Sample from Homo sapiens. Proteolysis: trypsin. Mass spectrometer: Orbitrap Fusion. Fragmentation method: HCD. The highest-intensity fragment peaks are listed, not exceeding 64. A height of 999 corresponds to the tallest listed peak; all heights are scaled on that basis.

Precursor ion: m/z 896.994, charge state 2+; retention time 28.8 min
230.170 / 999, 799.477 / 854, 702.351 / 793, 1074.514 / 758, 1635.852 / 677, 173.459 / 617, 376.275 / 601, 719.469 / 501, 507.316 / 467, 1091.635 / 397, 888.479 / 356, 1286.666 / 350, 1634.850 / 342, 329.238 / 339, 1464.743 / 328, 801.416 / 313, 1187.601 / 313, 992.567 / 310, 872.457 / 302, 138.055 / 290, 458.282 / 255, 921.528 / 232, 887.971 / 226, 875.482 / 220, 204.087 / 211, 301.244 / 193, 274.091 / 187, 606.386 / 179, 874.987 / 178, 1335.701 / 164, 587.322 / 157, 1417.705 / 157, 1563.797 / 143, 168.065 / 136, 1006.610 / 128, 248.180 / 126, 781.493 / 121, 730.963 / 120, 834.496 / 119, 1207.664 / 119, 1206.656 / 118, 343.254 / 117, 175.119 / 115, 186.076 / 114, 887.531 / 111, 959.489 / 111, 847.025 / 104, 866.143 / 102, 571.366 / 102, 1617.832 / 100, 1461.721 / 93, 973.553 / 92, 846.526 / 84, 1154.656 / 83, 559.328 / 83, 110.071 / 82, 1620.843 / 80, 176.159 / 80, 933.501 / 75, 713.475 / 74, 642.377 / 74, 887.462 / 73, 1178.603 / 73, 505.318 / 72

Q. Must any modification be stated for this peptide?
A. Modified: yes (a TMT 6/10/11-plex tag on the N-terminus and a TMT 6/10/11-plex tag on K12).

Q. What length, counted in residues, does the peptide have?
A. Residue count: 12.

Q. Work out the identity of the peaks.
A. [(376.275, "y1+ +K(tmt)"), (507.316, "y2+ +M"), (606.386, "y3+ +V"), (719.469, "y4+ +L"), (834.496, "y5+ +D"), (921.528, "y6+ +S"), (992.567, "y7+ +A"), (1091.635, "y8+ +V"), (1206.656, "y9+ +D"), (1335.701, "y10+ +E"), (1464.743, "y11+ +E"), (329.238, "b1+ +(tmt)-V"), (458.282, "b2+ +E"), (587.322, "b3+ +E"), (702.351, "b4+ +D"), (801.416, "b5+ +V"), (872.457, "b6+ +A"), (959.489, "b7+ +S"), (1074.514, "b8+ +D"), (1187.601, "b9+ +L"), (1286.666, "b10+ +V"), (1417.705, "b11+ +M"), (301.244, "a1+"), (559.328, "a3+"), (888.479, "precursor-NH3++"), (230.170, "tag ion"), (1207.664, "y9+ M+1")]

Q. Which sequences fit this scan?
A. (tmt)-VEEDVASDLVMK(tmt) (firm)

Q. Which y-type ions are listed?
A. y1, y2, y3, y4, y5, y6, y7, y8, y9, y10 and y11.

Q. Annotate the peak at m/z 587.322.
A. Assignment for m/z 587.322: b3+, i.e. the first 3 residues (VEE), charge 1+.

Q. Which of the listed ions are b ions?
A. b1, b2, b3, b4, b5, b6, b7, b8, b9, b10 and b11.